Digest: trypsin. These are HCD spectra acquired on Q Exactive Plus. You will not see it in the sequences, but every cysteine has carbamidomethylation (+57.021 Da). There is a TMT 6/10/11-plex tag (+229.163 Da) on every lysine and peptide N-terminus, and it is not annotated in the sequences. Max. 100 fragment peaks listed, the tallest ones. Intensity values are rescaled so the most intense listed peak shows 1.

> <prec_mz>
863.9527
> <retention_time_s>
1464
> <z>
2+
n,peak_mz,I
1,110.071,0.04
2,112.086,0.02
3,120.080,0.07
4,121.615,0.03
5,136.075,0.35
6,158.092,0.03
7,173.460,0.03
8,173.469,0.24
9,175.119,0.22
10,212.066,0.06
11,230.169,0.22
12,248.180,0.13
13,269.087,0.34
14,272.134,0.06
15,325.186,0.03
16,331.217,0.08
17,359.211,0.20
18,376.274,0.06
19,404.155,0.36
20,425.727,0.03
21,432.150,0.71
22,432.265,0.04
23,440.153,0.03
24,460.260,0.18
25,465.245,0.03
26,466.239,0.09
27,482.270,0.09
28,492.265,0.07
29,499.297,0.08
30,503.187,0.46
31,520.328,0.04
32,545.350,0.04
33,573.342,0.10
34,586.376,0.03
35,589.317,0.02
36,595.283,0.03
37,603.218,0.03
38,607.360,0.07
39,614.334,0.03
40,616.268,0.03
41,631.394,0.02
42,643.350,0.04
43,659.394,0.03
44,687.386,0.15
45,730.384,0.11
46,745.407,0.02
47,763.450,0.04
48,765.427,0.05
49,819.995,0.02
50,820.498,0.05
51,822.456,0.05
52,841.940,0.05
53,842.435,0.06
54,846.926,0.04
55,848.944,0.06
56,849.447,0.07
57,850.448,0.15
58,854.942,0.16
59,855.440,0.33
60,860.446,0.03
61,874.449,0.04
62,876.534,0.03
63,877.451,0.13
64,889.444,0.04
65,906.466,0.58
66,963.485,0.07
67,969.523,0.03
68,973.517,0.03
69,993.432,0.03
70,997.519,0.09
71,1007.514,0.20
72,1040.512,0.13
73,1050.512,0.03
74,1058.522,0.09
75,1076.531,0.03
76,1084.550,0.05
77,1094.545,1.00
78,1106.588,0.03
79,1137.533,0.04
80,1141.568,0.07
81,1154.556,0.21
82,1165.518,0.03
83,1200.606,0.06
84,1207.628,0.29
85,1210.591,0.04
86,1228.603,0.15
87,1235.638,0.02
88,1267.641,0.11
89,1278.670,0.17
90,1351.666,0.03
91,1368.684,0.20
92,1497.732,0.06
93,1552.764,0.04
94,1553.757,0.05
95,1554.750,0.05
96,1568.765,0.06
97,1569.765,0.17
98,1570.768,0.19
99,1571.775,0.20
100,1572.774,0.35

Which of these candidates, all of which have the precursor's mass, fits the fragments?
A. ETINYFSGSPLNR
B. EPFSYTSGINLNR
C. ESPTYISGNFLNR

A

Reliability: very strong, 99%
Matched peaks: 175.119 (y1) | 499.297 (y4) | 643.350 (y6) | 730.384 (y7) | 877.451 (y8) | 1040.512 (y9) | 1154.556 (y10) | 1267.641 (y11) | 1368.684 (y12) | 359.211 (b1) | 460.260 (b2) | 573.342 (b3) | 687.386 (b4) | 850.448 (b5) | 997.519 (b6) | 1084.550 (b7) | 1141.568 (b8) | 1228.603 (b9) | 158.092 (y1-17) | 272.134 (y2-17) | 482.270 (y4-17) | 1137.533 (y10-17) | 1351.666 (y12-17) | 1210.591 (b9-18) | 331.217 (a1) | 432.265 (a2) | 545.350 (a3) | 659.394 (a4) | 822.456 (a5) | 969.523 (a6) | 1200.606 (a9) | 854.942 (p-18^2) | 855.440 (p-17^2) | 325.186 (int. PLN) | 112.086 (immonium R-17) | 120.080 (immonium F) | 136.075 (immonium Y) | 230.169 (intact tag)